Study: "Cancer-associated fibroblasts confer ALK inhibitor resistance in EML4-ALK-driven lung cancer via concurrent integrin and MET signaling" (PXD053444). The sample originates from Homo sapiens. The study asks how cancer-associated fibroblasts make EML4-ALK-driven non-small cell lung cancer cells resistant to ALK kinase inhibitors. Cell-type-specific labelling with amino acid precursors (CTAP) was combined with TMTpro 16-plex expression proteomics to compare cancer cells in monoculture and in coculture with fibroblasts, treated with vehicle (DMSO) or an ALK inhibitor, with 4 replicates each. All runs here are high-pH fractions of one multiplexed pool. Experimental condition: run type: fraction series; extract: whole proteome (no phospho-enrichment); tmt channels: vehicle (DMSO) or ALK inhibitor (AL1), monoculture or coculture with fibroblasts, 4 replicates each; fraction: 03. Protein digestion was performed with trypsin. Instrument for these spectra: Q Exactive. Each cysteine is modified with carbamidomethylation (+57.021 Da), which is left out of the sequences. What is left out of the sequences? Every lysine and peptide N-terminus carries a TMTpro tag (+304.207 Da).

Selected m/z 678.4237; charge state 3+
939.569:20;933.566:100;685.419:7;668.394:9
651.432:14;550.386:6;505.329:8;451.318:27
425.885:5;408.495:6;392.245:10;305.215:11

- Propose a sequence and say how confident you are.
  {"SIYKPGQTVK": "99%"}

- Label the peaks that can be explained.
  451.318 (y_1 +K), 550.386 (y_2 +V), 651.432 (y_3 +T), 933.566 (y_6 +PGQ), 392.245 (b_1 +S), 505.329 (b_2 +I), 668.394 (b_3 +Y), 305.215 (cleaved tag)

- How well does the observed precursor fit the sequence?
  Theoretical m/z 678.4240; mass error -0.5 ppm.

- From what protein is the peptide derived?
  Alpha-2-macroglobulin (A2M, P01023), residues 136 to 145.